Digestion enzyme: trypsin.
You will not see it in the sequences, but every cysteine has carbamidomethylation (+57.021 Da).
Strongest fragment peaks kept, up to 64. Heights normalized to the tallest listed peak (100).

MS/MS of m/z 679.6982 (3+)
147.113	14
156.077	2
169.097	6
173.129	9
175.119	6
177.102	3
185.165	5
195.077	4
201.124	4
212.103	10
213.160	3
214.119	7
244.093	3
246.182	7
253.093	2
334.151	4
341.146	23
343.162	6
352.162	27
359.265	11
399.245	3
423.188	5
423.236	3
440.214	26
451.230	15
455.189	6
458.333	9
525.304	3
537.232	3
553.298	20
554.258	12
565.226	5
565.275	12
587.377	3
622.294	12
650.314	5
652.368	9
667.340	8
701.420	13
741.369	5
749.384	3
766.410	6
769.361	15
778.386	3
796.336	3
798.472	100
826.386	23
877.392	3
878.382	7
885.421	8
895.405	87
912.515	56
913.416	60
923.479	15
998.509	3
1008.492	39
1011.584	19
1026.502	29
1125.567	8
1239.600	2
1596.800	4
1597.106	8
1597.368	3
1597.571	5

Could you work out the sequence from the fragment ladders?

From precursor m/z 679.6982 and charge 3+, the neutral mass comes to 2036.073 Da.

y ladder (C-terminus first), start = water + proton (19.018):
y1 147.113: +128.095 = K
y2 246.182: +99.069 = V
y3 359.265: +113.083 = L/I
y4 458.333: +99.068 = V
y5 587.377: +129.044 = E
y6 701.420: +114.043 = N
y7 798.472: +97.052 = P
y8 912.515: +114.043 = N
y9 1011.584: +99.069 = V
MH+ - last y ion: 1025.50 = a gap, left open

Take a proton (1.007) as the start and read the b series from the N-terminus:
b(n) 352.162: +351.155 = a gap, left open
b(n) 451.230: +99.068 = V
b(n) 565.275: +114.045 = N
b(n) 622.294: +57.019 = G
b(n) 769.361: +147.067 = F
b(n) 826.386: +57.025 = G
b(n) 913.416: +87.030 = S
b(n) 1026.502: +113.086 = L/I
b(n) 1125.567: +99.065 = V

Putting the steps together: [351.155 Da]VNGFGSLVNPNEVLVK. This is not a full sequence. Any L could be I.

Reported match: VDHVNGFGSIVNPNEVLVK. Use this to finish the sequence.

- VDH: calculated 351.154, observed 351.155
The whole peptide comes to 2036.069 Da, against 2036.073 measured.

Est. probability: 99%
Interpreted peaks: 147.113 -> y1, 173.129 -> int(SI-CO), 185.165 -> int(IV-CO), 201.124 -> int(SI), 212.103 -> int(NP), 213.160 -> int(IV), 214.119 -> int(VN), 244.093 -> int(NE), 246.182 -> y2, 253.093 -> int(DH), 334.151 -> b3-H2O, 341.146 -> int(PNE), 343.162 -> int(NEV), 352.162 -> b3, 359.265 -> y3, 423.236 -> a4, 440.214 -> int(PNEV), 451.230 -> b4, 455.189 -> int(NPNE), 458.333 -> y4, 553.298 -> int(PNEVL), 565.275 -> b5, 587.377 -> y5, 622.294 -> b6, 652.368 -> int(PNEVLV), 701.420 -> y6, 741.369 -> a7, 769.361 -> b7, 798.472 -> y7, 826.386 -> b8, 885.421 -> a9, 895.405 -> b9-H2O, 912.515 -> y8, 913.416 -> b9, 998.509 -> a10, 1008.492 -> b10-H2O, 1011.584 -> y9, 1026.502 -> b10, 1125.567 -> b11